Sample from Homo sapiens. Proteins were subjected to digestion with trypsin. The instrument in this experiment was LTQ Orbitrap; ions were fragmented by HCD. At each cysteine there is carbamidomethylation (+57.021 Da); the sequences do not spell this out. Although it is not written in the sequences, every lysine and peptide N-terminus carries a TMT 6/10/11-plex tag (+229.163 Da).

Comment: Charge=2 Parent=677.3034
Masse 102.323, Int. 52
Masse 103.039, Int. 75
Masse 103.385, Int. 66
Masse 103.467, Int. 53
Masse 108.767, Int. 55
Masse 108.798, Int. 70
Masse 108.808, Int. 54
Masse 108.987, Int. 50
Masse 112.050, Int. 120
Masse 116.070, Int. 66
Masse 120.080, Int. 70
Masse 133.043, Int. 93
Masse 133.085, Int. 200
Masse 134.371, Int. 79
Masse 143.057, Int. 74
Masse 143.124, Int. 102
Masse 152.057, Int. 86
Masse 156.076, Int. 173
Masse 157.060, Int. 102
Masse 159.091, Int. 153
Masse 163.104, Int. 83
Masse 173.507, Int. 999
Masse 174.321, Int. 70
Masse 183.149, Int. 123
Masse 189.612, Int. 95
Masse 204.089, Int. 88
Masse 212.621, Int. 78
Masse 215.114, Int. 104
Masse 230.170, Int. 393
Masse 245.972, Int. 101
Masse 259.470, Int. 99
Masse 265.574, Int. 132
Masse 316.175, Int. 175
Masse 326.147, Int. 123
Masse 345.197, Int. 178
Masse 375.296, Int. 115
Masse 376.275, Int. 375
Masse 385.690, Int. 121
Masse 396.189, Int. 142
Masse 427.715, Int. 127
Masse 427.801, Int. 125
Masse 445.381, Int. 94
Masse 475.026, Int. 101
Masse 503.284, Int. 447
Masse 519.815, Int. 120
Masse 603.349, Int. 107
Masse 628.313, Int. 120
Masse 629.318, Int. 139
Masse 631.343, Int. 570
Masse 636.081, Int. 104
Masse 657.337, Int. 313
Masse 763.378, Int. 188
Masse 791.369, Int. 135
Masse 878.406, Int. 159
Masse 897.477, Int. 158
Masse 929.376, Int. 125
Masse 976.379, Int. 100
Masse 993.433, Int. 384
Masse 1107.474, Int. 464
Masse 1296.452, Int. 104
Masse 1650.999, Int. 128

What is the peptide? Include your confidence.
1. LCQCSDNID (near certain)

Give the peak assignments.
b2 503.284
b3 631.343
b4 791.369
b5 878.406
b6 993.433
b7 1107.474
a3 603.349
a4 763.378
imm. C(cam) 133.043
tag ion 230.170

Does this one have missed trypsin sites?
None present.